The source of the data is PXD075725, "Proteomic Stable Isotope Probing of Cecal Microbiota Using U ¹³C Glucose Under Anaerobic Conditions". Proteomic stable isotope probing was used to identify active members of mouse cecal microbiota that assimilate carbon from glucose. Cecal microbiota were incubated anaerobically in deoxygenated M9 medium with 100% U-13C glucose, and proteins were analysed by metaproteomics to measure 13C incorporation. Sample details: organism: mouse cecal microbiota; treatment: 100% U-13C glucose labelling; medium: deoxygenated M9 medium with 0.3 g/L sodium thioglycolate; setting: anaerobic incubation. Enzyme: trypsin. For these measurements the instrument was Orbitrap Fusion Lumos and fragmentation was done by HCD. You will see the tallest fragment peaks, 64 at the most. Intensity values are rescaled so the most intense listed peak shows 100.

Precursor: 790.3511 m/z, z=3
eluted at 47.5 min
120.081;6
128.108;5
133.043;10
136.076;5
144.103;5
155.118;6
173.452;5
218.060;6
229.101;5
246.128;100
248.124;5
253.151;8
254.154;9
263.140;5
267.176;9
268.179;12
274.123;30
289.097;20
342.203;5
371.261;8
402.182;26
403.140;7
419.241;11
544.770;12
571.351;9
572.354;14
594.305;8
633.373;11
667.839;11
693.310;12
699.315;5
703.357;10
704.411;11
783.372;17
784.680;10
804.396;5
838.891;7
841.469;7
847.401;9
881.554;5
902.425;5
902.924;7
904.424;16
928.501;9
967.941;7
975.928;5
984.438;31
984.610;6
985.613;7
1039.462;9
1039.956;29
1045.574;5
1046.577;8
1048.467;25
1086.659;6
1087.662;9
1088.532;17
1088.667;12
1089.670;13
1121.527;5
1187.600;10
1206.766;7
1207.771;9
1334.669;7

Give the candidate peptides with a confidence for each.
C[+57.0215]IQC[+57.0215]NQC[+57.0215]AFVC[+57.0215]SHATIRPF [99%]

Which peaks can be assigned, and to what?
120.08,imm. F
133.04,a1
246.13,a2
263.14,y2
274.12,b2
289.10,internal QC[+57.0215]
402.18,b3
403.14,internal QC[+57.0215]N
419.24,y3
544.77,y9++
594.31,y10++
633.37,y5
667.84,y11++
699.32,y17+++
703.36,y12++
704.41,y6
783.37,y13++
784.68,precursor-NH3+++
838.89,y14-NH3++
841.47,y7
847.40,y14++
904.42,y15++
928.50,y8
975.93,y16-NH3++
984.44,y16++
1039.46,y17-H2O++
1039.96,y17-NH3++
1048.47,y17++
1088.53,y9
1187.60,y10
1334.67,y11